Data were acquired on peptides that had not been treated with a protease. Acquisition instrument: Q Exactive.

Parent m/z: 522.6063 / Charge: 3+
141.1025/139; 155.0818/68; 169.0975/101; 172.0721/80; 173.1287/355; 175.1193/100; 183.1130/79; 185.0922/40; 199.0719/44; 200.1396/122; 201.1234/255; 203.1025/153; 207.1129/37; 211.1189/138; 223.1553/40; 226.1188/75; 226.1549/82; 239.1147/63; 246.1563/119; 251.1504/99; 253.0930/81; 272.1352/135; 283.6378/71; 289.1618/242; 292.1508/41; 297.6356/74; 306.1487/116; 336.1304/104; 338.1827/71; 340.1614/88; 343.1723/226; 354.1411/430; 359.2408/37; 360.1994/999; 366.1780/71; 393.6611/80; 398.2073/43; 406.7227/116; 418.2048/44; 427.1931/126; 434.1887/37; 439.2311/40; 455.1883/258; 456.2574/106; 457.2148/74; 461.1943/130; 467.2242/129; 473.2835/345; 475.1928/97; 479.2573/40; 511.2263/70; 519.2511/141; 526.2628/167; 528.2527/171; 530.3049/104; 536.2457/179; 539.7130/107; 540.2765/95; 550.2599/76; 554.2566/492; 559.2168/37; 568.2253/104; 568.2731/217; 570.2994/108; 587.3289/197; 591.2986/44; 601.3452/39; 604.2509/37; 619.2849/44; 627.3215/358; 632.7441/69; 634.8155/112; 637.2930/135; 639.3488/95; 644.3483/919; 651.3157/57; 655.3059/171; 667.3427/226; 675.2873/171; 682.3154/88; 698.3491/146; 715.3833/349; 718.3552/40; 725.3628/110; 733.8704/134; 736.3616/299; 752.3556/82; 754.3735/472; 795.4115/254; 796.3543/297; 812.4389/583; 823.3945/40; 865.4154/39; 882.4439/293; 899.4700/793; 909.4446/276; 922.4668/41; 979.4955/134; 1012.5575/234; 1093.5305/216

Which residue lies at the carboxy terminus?
Asparagine, N.

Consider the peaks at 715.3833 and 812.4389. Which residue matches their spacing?
Measured gap 97.0556 versus residue mass 97.0528: a match to proline (P).

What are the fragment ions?
y(2) = 289.16; y(3) = 360.20; y(4) = 473.28; y(5) = 587.33; y(6) = 644.35; y(7) = 715.38; y(8) = 812.44; y(8)++ = 406.72; y(9) = 899.47; y(10) = 1012.56; y(14)++ = 733.87; b(2) = 201.12; b(5) = 554.26; b(6) = 667.34; b(7) = 754.37; b(9) = 922.47; b(11) = 1093.53; y(2)-NH3 = 272.14; y(3)-NH3 = 343.17; y(4)-NH3 = 456.26; y(5)-NH3 = 570.30; y(6)-NH3 = 627.32; y(8)-NH3 = 795.41; y(8)-NH3++ = 398.21; y(9)-NH3 = 882.44; y(14)-NH3++ = 725.36; b(2)-H2O = 183.11; b(5)-H2O = 536.25; b(7)-H2O = 736.36; a(2) = 173.13; a(5) = 526.26; a(6) = 639.35; internal-PA-CO = 141.10; internal-PA = 169.10; internal-GN = 172.07; internal-SP = 185.09; internal-TT = 203.10; internal-HI-CO = 223.16; internal-PAG = 226.12; internal-HI = 251.15; internal-DH = 253.09; internal-TDH-H2O = 336.13; internal-HIS = 338.18; internal-PAGN = 340.16; internal-TDH = 354.14; internal-DHI = 366.18; internal-TTDH = 455.19; internal-TDHI = 467.22

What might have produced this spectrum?
#1 VTTDHISPAGNIARN | confident

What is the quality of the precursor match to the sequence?
The calculated value is m/z 522.6059, and the resulting error is +0.8 ppm.

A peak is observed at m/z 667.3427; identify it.
What appears at m/z 667.3427 is b(6), namely the first 6 residues (VTTDHI), charge 1+.

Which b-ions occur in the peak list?
b2, b5, b6, b7, b9 and b11.